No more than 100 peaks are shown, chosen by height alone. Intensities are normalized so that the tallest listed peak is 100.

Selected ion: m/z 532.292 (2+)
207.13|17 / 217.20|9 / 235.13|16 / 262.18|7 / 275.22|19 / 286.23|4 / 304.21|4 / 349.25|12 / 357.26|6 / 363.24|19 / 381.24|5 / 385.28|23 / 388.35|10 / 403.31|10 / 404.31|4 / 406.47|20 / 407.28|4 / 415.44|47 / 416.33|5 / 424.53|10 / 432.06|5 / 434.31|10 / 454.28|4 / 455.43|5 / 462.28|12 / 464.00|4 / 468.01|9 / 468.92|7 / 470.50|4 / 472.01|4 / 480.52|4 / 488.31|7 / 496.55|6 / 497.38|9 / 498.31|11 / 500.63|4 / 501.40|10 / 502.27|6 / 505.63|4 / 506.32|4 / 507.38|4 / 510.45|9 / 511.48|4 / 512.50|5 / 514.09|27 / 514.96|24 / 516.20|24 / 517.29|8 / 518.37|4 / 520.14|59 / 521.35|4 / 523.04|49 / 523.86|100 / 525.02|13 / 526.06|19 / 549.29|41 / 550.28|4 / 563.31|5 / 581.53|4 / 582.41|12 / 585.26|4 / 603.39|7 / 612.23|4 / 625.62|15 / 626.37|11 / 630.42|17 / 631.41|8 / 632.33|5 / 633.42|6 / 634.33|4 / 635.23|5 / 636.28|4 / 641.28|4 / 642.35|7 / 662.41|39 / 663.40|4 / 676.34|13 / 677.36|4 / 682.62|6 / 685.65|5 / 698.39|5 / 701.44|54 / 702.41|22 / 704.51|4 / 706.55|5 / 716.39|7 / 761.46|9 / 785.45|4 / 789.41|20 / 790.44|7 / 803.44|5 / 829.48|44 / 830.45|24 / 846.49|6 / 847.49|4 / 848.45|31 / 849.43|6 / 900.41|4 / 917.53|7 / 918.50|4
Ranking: {"AYQAEILGAK": 0.99}
PTMs: none; Matched intensity: 36%; Backbone bonds with an ion: 8 of 9; Observed mass: 1062.569 Da; Residues the ladder does not order: A1-Y2
Assigned peaks: 207.13 a2; 217.20 b2-18; 235.13 b2; 275.22 y3; 363.24 b3; 388.35 y4; 415.44 y8^2; 434.31 b4; 501.40 y5; 523.04 precursor-18^2; 563.31 b5; 630.42 y6; 631.41 y6 M+1; 676.34 b6; 677.36 b6 M+1; 701.44 y7; 702.41 y7 M+1; 761.46 a7; 789.41 b7; 790.44 b7 M+1; 829.48 y8; 830.45 y8 M+1; 846.49 b8; 917.53 b9; 918.50 b9 M+1

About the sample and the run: Organism of origin: Magallana gigas. The sample: material: gill mitochondria; extract: phosphoprotein-enriched mitochondrial proteins. The enzyme used for digestion was trypsin. Fragment m/z values are accurate only to about 0.5.